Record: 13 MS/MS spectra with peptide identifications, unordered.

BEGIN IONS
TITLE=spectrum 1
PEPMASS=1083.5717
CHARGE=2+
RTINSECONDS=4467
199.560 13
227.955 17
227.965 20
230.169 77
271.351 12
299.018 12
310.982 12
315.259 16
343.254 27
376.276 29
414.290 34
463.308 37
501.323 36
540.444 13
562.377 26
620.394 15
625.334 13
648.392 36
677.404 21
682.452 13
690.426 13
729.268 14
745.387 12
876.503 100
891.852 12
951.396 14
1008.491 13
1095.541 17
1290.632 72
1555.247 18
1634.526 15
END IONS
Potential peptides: {"[TMT6plex]-LASFIDPNASEDDVSK[TMT6plex]": "99%"}
Molecular formula: C89[13C]8H154N20[15N]2O33
Bond coverage: 9 of 15
Species: Drosophila melanogaster
Order not shown by the fragments: I5-D6, P7-D12
Peak identities: 376.276 y1, 463.308 y2, 562.377 y3, 677.404 y4, 1290.632 y10, 343.254 b1, 414.290 b2, 501.323 b3, 648.392 b4, 876.503 b6, 315.259 a1, 620.394 a4, 230.169 tag ion

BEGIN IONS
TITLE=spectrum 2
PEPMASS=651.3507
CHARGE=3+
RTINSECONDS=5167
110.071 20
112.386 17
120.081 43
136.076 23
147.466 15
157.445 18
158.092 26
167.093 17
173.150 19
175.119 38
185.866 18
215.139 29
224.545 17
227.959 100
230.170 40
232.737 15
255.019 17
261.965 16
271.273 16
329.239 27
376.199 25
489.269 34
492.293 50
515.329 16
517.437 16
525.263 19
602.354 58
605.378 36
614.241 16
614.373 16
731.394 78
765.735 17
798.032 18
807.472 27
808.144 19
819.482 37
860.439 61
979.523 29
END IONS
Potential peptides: {"[TMT6plex]-VC[Carbamidomethyl]IEELGDTTIVAFR": "99%"}
Molecular formula: C83[13C]4H143N20[15N]O27S
Bond coverage: 10 of 14
Species: Drosophila melanogaster
Order not shown by the fragments: G7-D8, V12-F14
Peak identities: 175.119 y1, 492.293 y4, 605.378 y5, 807.472 y7, 979.523 y9, 329.239 b1, 489.269 b2, 602.354 b3, 731.394 b4, 860.439 b5, 158.092 y1-NH3, 376.199 y3-NH3, 215.139 internal TI, 120.081 imm. F, 230.170 tag ion

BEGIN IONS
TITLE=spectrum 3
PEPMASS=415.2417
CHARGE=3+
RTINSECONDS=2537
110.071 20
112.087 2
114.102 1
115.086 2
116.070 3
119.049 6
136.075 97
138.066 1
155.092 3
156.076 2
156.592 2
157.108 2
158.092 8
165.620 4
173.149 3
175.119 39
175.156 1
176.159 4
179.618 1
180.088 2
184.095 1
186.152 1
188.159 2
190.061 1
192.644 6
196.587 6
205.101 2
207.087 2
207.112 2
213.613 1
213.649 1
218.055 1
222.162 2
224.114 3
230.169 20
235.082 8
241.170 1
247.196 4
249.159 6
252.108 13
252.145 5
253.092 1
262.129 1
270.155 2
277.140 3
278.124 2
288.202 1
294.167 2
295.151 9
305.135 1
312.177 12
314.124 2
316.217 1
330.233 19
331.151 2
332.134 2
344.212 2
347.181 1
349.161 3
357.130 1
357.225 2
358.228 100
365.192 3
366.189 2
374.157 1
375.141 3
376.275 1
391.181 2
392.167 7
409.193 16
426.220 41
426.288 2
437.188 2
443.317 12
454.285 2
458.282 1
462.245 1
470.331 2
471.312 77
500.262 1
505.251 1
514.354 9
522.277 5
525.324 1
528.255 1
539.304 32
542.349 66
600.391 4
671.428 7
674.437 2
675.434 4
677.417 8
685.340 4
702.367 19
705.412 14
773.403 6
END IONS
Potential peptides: {"[TMT6plex]-QLAYINHR": "99%"}
Molecular formula: C53[13C]4H91N16[15N]O14
Bond coverage: 7 of 7
Species: Drosophila melanogaster
Order not shown by the fragments: none
Peak identities: 175.119 y1, 312.177 y2, 156.592 y2(2+), 426.220 y3, 213.613 y3(2+), 539.304 y4, 270.155 y4(2+), 702.367 y5, 773.403 y6, 358.228 b1, 471.312 b2, 542.349 b3, 705.412 b4, 157.108 y1-H2O, 158.092 y1-NH3, 294.167 y2-H2O, 295.151 y2-NH3, 409.193 y3-NH3, 205.101 y3-NH3(2+), 522.277 y4-NH3, 685.340 y5-NH3, 454.285 b2-NH3, 525.324 b3-NH3, 330.233 a1, 443.317 a2, 514.354 a3, 677.417 a4, 224.114 internal NH-CO, 252.108 internal NH, 365.192 internal INH, 528.255 internal YINH, 110.071 imm. H, 112.087 imm. R-NH3, 136.075 imm. Y, 230.169 tag ion

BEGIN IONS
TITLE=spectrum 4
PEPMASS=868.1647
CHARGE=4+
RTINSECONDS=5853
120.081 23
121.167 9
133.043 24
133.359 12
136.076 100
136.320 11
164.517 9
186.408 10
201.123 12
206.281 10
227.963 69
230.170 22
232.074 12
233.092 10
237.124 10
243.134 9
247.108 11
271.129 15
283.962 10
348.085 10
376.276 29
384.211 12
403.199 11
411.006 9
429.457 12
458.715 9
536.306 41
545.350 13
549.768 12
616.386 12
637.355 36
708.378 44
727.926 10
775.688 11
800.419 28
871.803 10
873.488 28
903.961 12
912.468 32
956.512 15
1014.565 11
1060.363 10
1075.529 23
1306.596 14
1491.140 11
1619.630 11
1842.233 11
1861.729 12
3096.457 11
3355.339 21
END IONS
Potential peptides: {"[TMT6plex]-SIYDFGYC[Carbamidomethyl]ALDLTNSYAENSGVYTC[Carbamidomethyl]K[TMT6plex]": "90%"}
Molecular formula: C148[13C]8H231N33[15N]2O50S2
Bond coverage: 9 of 25
Species: Drosophila melanogaster
Order not shown by the fragments: S1-D4, F5-G6, C8-A9, L10-S20, G21-V22
Peak identities: 376.276 y1, 536.306 y2, 637.355 y3, 800.419 y4, 956.512 y6, 708.378 b4, 912.468 b6, 1075.529 b7, 1306.596 b9, 232.074 internal C[Carbamidomethyl]A, 120.081 imm. F, 133.043 imm. C(cam), 136.076 imm. Y, 230.170 tag ion

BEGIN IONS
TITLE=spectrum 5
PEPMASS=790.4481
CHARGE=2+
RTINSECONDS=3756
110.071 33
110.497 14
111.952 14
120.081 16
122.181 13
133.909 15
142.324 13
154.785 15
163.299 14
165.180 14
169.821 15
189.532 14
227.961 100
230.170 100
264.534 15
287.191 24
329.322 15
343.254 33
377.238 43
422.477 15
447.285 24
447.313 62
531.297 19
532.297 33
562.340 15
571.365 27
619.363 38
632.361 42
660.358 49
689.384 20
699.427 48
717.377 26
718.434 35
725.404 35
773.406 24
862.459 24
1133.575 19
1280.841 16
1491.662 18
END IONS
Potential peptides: {"[TMT6plex]-FIEVHYDAK[TMT6plex]": "99%"}
Molecular formula: C69[13C]8H116N14[15N]2O19
Bond coverage: 6 of 8
Species: Drosophila melanogaster
Order not shown by the fragments: I2-E3, A8-K9
Peak identities: 447.313 y2, 562.340 y3, 725.404 y4, 862.459 y5, 377.238 b1, 619.363 b3, 718.434 b4, 1133.575 b7, 110.071 imm. H, 120.081 imm. F, 230.170 tag ion

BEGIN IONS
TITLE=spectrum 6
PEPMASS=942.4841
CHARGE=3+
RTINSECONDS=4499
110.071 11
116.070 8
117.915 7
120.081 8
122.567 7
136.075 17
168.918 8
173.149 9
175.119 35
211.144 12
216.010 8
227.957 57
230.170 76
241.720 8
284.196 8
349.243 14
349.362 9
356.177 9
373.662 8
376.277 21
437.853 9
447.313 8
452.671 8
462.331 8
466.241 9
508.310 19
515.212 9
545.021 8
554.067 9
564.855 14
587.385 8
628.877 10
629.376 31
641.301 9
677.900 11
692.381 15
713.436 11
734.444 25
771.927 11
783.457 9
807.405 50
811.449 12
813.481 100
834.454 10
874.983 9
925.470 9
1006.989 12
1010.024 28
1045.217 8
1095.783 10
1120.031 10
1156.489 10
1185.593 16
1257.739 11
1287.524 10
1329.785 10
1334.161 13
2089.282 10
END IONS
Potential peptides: {"[TMT6plex]-FLSDDPESYK[TMT6plex]PC[Carbamidomethyl]DPEIIVSR": "90%"}
Molecular formula: C120[13C]8H199N27[15N]2O40S
Bond coverage: 7 of 19
Species: Drosophila melanogaster
Order not shown by the fragments: F1-D4, P6-Y9, P11-D13, P14-E15, I16-S19
Peak identities: 175.119 y1, 587.385 y5, 813.481 y7, 1185.593 y10, 771.927 y11(2+), 1010.024 y15(2+), 692.381 b4, 807.405 b5, 1006.989 b13(2+), 1120.031 b15(2+), 349.243 a1, 462.331 a2, 834.454 internal PESYK[TMT6plex], 120.081 imm. F, 136.075 imm. Y, 230.170 tag ion

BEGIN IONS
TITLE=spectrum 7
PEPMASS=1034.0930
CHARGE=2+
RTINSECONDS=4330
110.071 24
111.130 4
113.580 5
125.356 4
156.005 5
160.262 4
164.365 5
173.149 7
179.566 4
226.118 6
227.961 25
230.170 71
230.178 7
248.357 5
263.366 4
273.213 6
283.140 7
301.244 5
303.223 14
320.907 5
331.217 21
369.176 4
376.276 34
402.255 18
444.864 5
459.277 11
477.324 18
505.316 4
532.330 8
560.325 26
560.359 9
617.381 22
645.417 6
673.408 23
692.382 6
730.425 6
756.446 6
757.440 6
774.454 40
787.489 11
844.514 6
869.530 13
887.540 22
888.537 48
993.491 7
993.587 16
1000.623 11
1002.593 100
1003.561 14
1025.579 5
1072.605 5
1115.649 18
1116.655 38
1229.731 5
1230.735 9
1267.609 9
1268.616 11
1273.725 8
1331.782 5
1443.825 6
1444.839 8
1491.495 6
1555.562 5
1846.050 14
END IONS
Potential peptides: {"[TMT6plex]-TAGTLTIIDTGIGM[Oxidation]TK[TMT6plex]": "99%"}
Molecular formula: C84[13C]8H161N19[15N]2O29S
Bond coverage: 13 of 15
Species: Drosophila melanogaster
Order not shown by the fragments: T10-G11, I12-G13
Peak identities: 376.276 y1, 477.324 y2, 331.217 b1, 402.255 b2, 459.277 b3, 560.325 b4, 673.408 b5, 774.454 b6, 887.540 b7, 1000.623 b8, 1115.649 b9, 1273.725 b11, 1443.825 b13, 560.359 y3-CH4SO, 617.381 y4-CH4SO, 787.489 y6-CH4SO, 888.537 y7-CH4SO, 1003.561 y8-CH4SO, 1229.731 y10-CH4SO, 756.446 b6-H2O, 869.530 b7-H2O, 303.223 a1, 532.330 a4, 645.417 a5, 1025.579 prec-NH3(2+), 230.170 tag ion, 1444.839 b13 isotope

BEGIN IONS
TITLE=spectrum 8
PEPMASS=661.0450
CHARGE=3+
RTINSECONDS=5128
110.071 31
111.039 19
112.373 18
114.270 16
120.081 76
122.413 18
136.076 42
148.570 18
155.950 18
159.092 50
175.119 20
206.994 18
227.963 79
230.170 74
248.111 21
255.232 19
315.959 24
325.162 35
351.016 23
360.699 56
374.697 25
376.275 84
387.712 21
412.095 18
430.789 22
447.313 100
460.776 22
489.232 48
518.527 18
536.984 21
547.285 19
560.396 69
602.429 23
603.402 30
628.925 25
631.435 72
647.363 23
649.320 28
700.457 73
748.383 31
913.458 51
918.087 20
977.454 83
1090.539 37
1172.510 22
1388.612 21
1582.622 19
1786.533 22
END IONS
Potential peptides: {"[TMT6plex]-TGM[Oxidation]NVNDIFLAIAK[TMT6plex]": "99%"}
Molecular formula: C83[13C]8H151N19[15N]2O25S
Bond coverage: 8 of 13
Species: Drosophila melanogaster
Order not shown by the fragments: T1-N4, N6-D7, F9-L10
Peak identities: 376.275 y1, 447.313 y2, 560.396 y3, 631.435 y4, 649.320 b4, 748.383 b5, 977.454 b7, 1090.539 b8, 913.458 b7-CH4SO, 120.081 imm. F, 230.170 tag ion

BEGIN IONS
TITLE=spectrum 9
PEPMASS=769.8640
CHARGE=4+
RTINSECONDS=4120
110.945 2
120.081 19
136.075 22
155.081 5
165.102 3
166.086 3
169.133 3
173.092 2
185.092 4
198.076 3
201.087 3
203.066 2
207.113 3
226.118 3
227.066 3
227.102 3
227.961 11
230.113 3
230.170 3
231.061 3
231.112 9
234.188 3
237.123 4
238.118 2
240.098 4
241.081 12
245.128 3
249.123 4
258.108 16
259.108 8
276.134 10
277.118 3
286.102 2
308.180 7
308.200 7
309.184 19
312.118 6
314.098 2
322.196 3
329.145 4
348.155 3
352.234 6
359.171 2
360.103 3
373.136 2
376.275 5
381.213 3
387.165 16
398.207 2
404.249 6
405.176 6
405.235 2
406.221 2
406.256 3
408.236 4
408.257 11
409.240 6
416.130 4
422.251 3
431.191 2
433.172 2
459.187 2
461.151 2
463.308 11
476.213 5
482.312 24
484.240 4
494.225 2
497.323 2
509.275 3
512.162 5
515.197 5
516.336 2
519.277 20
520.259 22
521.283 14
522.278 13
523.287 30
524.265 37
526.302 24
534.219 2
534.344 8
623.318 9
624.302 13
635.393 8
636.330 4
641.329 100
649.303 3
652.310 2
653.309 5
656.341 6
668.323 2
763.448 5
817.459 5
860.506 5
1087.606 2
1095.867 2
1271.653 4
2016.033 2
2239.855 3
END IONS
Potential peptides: {"[Acetyl]-SDDTSASGGTSAPFPSPVTADPEPGATASK[TMT6plex]": "90%"}
Molecular formula: C127[13C]4H203N32[15N]O52
Bond coverage: 8 of 29
Species: Drosophila melanogaster
Order not shown by the fragments: S1-D3, S5-E23, G25-A26
Peak identities: 376.275 y1, 463.308 y2, 534.344 y3, 635.393 y4, 763.448 y6, 860.506 y7, 360.103 b3, 461.151 b4, 516.336 y3-H2O, 227.066 b2-H2O, 120.081 imm. F, 230.170 tag ion

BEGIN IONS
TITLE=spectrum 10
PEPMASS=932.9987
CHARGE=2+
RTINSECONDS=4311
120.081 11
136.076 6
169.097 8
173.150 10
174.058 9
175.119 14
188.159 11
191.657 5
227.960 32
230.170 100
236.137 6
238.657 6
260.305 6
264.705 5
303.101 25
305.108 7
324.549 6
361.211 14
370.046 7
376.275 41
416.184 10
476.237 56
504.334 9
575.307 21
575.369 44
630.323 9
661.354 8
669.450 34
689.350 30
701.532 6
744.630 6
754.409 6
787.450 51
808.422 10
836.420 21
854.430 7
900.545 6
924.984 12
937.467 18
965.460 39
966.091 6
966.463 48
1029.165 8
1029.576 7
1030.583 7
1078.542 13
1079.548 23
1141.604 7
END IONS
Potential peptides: {"[TMT6plex]-MDVNFEIPDAQK[TMT6plex]": "99%"}
Molecular formula: C77[13C]8H135N17[15N]2O25S
Bond coverage: 10 of 11
Species: Drosophila melanogaster
Order not shown by the fragments: P8-D9
Peak identities: 376.275 y1, 504.334 y2, 575.369 y3, 787.450 y5, 1029.576 y7, 361.211 b1, 476.237 b2, 575.307 b3, 689.350 b4, 836.420 b5, 965.460 b6, 1078.542 b7, 661.354 a4, 808.422 a5, 937.467 a6, 120.081 imm. F, 230.170 tag ion, 966.463 b6 isotope, 1030.583 y7 isotope

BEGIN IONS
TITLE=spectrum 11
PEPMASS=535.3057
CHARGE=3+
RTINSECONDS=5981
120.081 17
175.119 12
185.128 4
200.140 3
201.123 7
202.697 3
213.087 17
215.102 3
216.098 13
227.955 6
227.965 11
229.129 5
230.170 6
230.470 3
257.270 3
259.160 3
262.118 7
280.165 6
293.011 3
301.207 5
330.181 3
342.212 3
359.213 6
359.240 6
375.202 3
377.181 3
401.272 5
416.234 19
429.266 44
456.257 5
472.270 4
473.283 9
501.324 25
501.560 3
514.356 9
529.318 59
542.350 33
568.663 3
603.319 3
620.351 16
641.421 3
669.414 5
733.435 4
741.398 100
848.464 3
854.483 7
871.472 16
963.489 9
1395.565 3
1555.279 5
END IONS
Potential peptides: {"[TMT6plex]-AQIVDDLFNLAR": "99%"}
Molecular formula: C69[13C]4H119N18[15N]O21
Bond coverage: 10 of 11
Species: Drosophila melanogaster
Order not shown by the fragments: L10-A11
Peak identities: 175.119 y1, 359.240 y3, 473.283 y4, 620.351 y5, 733.435 y6, 848.464 y7, 963.489 y8, 301.207 b1, 429.266 b2, 542.350 b3, 641.421 b4, 871.472 b6, 229.129 y2-NH3, 342.212 y3-NH3, 456.257 y4-NH3, 603.319 y5-NH3, 401.272 a2, 514.356 a3, 375.202 internal LFN, 120.081 imm. F, 230.170 tag ion

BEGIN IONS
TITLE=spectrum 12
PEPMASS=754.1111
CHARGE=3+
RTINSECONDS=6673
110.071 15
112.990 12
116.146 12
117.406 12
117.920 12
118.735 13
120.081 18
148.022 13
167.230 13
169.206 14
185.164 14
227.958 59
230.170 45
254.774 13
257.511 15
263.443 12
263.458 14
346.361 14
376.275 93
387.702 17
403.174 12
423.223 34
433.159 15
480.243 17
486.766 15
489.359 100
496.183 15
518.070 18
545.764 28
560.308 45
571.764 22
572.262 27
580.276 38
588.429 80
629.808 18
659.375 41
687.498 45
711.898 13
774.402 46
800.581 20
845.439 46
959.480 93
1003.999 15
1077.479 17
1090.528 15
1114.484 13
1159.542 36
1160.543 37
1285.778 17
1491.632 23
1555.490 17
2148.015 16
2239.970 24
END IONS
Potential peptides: {"[TMT6plex]-GC[Carbamidomethyl]IVDANMSVLALVVLK[TMT6plex]": "99%"}
Molecular formula: C95[13C]8H180N22[15N]2O27S2
Bond coverage: 11 of 16
Order not shown by the fragments: G1-I3, S9-A12
Peak identities: 376.275 y1, 489.359 y2, 588.429 y3, 687.498 y4, 800.581 y5, 560.308 b3, 659.375 b4, 774.402 b5, 845.439 b6, 959.480 b7, 1090.528 b8, 1159.542 b9-H2O, 230.170 tag ion, 1160.543 b9-H2O isotope

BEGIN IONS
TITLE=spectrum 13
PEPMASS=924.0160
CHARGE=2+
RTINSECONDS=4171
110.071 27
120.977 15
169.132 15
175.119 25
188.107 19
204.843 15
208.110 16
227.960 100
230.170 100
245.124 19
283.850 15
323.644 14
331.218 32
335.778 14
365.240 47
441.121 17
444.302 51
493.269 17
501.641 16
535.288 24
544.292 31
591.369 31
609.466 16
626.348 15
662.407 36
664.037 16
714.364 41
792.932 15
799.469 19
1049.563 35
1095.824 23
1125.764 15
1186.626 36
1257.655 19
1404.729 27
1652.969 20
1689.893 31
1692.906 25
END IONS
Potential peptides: {"[TMT6plex]-TLFAHGETVVSTLSR": "99%"}
Molecular formula: C79[13C]4H136N21[15N]O25
Bond coverage: 7 of 14
Species: Drosophila melanogaster
Order not shown by the fragments: G6-E7, T8-S14
Peak identities: 175.119 y1, 331.218 b1, 444.302 b2, 591.369 b3, 662.407 b4, 799.469 b5, 493.269 b7(2+), 245.124 y2-NH3, 110.071 imm. H, 230.170 tag ion

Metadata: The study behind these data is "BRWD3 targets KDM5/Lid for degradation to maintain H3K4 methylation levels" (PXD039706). The origin of the sample is Drosophila melanogaster. The sample: material: embryos; time: 18-24 h after egg laying; extract: anti-HA immunoprecipitation; mixed conditions: BRWD3-HA IP and Oregon-R control IP, 3 replicates each. The sample was digested using trypsin. Acquisition details: instrument Orbitrap Fusion, fragmentation HCD.